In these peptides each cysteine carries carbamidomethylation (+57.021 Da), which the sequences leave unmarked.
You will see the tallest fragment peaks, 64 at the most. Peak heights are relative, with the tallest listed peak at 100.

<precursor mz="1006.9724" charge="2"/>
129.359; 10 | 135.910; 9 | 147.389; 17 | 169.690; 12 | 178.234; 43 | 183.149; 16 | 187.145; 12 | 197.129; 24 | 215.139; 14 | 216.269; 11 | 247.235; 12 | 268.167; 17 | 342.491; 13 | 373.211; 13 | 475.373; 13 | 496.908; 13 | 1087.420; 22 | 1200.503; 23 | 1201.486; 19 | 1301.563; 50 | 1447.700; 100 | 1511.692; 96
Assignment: LTASEPLTLEEEYDM[Oxidation]QK - probable
Modifications: oxidation on M15
Calculated mass: 2011.9296 Da
Precursor mass error: +0.3 ppm
Intensity explained: 66%
Source protein: N-acetyltransferase 9 isoform X1 (LOC113492854, A0A7E5VDH4)
Location: 39-55
Residues whose order the peaks leave open: L1-T2, A3-S4, P6-L7, E10-K17
Identified fragments:
1447.70	y(12)-CH4SO
1511.69	y(12)
1301.56	y(10)
197.13	b(2)-H2O
1200.50	y(9)
1087.42	y(8)
268.17	b(3)-H2O
215.14	b(2)
373.21	b(4)
187.15	a(2)

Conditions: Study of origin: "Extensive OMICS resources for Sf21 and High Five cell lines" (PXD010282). The study's record names Spodoptera frugiperda and Trichoplusia ni. Sample details: strain: High Five; material: cells; extract: tryptic peptides, high pH reversed-phase prefractionated; method: MaxQuant Andromeda peak list, HCD FTMS. The protein sample was treated with trypsin for digestion. Where isotope peaks gave a fragment's charge, it was converted to its singly charged m/z.